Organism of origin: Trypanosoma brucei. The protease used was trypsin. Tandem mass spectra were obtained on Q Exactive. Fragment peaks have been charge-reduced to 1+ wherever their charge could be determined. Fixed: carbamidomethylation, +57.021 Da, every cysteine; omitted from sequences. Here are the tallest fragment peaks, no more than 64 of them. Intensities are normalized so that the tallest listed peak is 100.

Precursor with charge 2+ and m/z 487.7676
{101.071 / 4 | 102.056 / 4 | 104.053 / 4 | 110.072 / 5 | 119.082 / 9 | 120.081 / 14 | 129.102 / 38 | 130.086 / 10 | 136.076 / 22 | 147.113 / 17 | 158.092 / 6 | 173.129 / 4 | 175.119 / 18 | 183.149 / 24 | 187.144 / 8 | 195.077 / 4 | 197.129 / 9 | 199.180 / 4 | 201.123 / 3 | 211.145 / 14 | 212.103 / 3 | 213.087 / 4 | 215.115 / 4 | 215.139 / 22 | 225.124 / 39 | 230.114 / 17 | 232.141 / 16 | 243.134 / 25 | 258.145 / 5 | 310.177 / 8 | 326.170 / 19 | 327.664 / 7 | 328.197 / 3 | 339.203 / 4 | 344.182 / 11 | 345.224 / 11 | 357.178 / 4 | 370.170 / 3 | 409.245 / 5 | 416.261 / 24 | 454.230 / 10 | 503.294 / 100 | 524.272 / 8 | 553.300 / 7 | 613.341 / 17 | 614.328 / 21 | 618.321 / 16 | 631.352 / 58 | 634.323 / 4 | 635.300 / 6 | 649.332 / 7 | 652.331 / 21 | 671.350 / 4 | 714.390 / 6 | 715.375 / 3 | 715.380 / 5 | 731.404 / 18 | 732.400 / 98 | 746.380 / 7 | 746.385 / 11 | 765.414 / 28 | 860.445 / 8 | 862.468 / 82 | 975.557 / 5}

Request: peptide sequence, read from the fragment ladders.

The uncharged mass of the precursor at m/z 487.7676 (2+) is 973.521 Da.

y series (read from the C-terminus; start 19.018, water plus a proton):
y1 175.119: +156.101 = R
y2 232.141: +57.022 = G
y3 345.224: +113.083 = L/I
y4 416.261: +71.037 = A
y5 503.294: +87.033 = S
y6 631.352: +128.058 = Q
y7 732.400: +101.048 = T
Remaining mass between the last y ion and MH+: 242.13 = tentatively E + L/I, or K + N, order unknown

b series, read from the N-terminus, starting from a proton (1.007):
b2 243.134: +242.127 = tentatively E + L/I, or K + N, order unknown
b3 344.182: +101.048 = T

The steps fix <242.127>TQSALGR, where a mass stands for residues that they leave open. Any L could be I.

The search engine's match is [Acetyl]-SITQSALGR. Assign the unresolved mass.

Gap 242.127 -> [Acetyl]-SI (242.127)
Total: 973.519 Da calculated, 973.521 Da from the precursor.

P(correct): 0.99
Annotated peaks:
175.119 y1
232.141 y2
345.224 y3
416.261 y4
503.294 y5
631.352 y6
732.400 y7
243.134 b2
344.182 b3
158.092 y1-NH3
215.115 y2-NH3
328.197 y3-NH3
613.341 y6-H2O
614.328 y6-NH3
714.390 y7-H2O
715.375 y7-NH3
225.124 b2-H2O
326.170 b3-H2O
454.230 b4-H2O
102.056 a1
215.139 a2
212.103 TQ-H2O internal
230.114 TQ internal
101.071 imm. Q